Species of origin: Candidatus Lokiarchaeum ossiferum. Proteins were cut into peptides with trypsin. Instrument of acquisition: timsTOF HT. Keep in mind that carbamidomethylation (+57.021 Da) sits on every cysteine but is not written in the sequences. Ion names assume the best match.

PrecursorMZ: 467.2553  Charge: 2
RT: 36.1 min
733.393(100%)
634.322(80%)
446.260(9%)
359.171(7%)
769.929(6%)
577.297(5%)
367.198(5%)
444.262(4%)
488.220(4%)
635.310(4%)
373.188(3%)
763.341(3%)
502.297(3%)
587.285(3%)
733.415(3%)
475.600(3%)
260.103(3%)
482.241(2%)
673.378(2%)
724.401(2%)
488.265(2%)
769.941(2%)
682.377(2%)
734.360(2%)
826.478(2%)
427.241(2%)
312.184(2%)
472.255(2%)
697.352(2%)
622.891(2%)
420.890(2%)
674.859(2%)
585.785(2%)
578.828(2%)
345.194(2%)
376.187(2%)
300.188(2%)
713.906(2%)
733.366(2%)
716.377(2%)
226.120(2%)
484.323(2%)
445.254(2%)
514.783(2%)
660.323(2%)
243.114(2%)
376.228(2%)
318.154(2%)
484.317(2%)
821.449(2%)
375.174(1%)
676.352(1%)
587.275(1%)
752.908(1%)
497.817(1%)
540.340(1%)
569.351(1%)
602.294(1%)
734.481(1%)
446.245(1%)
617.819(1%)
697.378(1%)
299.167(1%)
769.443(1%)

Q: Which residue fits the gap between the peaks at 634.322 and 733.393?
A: The two peaks differ by 99.071; this matches valine (V), residue mass 99.068.

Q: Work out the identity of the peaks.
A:
* 446.260 = y4
* 577.297 = y5
* 634.322 = y6
* 733.393 = y7
* 367.198 = y7^2
* 300.188 = b3
* 260.103 = int GMA
* 359.171 = int VGMA
* 373.188 = int GMAI

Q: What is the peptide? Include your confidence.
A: SIVGMAIDK (prob. 85%) / none of these (prob. 15%)

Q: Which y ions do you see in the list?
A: y4, y5, y6 and y7.

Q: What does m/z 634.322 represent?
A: m/z 634.322, ion y6, the last 6 residues (GMAIDK), charge 1+.

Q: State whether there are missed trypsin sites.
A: None present.